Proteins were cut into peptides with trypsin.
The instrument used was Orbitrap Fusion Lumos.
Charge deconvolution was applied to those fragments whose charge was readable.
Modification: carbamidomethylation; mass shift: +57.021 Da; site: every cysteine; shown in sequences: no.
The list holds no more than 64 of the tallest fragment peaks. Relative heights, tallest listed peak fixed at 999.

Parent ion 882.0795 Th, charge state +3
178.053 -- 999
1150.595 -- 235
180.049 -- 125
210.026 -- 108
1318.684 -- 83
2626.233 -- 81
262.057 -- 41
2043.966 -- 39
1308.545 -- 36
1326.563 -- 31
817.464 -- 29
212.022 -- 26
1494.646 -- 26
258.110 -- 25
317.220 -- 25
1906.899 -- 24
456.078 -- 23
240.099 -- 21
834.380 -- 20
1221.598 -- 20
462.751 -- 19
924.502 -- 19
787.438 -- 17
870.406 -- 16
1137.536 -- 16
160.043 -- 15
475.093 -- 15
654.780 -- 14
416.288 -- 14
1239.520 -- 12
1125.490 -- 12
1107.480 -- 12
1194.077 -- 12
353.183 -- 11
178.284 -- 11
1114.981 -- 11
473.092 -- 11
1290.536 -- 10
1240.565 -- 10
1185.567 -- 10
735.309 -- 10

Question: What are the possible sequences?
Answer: {"EQLTEHNGTDNSPAPEHNQEVGLK": "high"}

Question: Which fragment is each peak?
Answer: y3 +GLK 317.220, y4 +V 416.288, y7 +NQE 787.438, y8 +H 924.502, y8²⁺ 462.751, y10 +PE 1150.595, y12 +PA 1318.684, y18 1906.899, y19 +H 2043.966, y21²⁺ +TE 1137.536, y22²⁺ +L 1194.077, b2 +EQ 258.110, b10 1125.490, b11 +N 1239.520, b12 +S 1326.563, b14 +PA 1494.646, b20²⁺ 1114.981, y22-NH3²⁺ 1185.567, b2-H2O 240.099, b3-H2O 353.183, b7-H2O 834.380, b10-H2O 1107.480, b12-H2O 1308.545, b12-H2O²⁺ 654.780, b23-H2O²⁺ 1240.565, internal-PEHNQE 735.309

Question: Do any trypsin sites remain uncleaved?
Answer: None present.

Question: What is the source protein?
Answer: G kinase-anchoring protein 1 (Gkap1, Q9JMB0), residues 228 to 251.

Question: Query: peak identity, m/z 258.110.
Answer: The signal at m/z 258.110 is annotated b2: the first 2 residues (EQ), charge 1+.